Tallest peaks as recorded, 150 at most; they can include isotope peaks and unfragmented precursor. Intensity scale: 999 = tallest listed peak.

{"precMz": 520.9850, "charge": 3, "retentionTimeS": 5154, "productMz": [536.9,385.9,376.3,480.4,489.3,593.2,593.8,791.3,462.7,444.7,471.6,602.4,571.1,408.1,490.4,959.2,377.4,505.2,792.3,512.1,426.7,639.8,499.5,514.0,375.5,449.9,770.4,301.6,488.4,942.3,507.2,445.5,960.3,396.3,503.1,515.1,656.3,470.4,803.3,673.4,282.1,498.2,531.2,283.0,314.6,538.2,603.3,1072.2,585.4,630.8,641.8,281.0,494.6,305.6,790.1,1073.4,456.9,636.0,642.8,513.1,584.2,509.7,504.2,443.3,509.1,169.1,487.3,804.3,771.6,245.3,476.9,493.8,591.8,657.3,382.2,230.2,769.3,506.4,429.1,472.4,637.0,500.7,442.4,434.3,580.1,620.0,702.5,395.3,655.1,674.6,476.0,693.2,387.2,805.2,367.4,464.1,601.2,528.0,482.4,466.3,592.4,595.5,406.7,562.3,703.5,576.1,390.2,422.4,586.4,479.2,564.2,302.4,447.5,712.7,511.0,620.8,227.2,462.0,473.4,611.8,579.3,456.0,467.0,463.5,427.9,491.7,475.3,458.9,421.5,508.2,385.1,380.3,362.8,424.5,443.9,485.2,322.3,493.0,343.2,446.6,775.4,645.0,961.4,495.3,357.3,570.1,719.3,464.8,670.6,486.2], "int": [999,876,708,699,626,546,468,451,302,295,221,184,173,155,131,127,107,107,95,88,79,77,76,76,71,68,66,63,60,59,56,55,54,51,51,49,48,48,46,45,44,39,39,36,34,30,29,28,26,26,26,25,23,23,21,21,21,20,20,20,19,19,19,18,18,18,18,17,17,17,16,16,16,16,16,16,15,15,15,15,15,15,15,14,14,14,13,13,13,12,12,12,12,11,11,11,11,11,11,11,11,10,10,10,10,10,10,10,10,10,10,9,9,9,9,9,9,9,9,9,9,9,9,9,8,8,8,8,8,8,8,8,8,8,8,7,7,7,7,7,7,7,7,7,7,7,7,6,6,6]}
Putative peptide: (tmt)-EATPYPALIK(tmt) (confidence 99%)
Modified residues: a TMT 6/10/11-plex tag on the N-terminus and a TMT 6/10/11-plex tag on K10; Chemical formula: C68[13C]8H123N13[15N]2O19; Calculated mass: 1559.9329 Da; Precursor error: +0.2 ppm; Protein match: Insulin-degrading enzyme (IDE, P14735); Protein positions: 543-552; Taxon: Homo sapiens; Neutral mass: 1559.933 Da
Explained peaks:
* 376.3 = y1
* 377.4 = y1 M+1
* 385.9 = y5(2+)
* 396.3 = b5(2+)
* 444.7 = b6(2+)
* 471.6 = b7-18(2+) or b7-17(2+)
* 480.4 = b7(2+)
* 489.3 = y2
* 490.4 = y2 M+1
* 531.2 = b3
* 536.9 = b8(2+)
* 585.4 = y3-17
* 586.4 = y3-17 M+1
* 593.2 = b9(2+)
* 602.4 = y3
* 603.3 = y3 M+1
* 673.4 = y4
* 674.6 = y4 M+1
* 770.4 = y5
* 771.6 = y5 M+1
* 791.3 = b5
* 792.3 = b5 M+1

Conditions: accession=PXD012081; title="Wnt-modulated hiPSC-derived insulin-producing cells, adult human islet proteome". Sample organism: Homo sapiens. Recorded for this sample: run type: fraction series; material: hiPSC-derived pancreatic endocrine cells and adult pancreatic islets (mixed in TMT pool); extract: basic pH reversed-phase peptide fraction. Proteolytic enzyme: trypsin. MS2 spectra: CID, acquired on Orbitrap Fusion. MS2 resolution: low (0.5 m/z tolerance).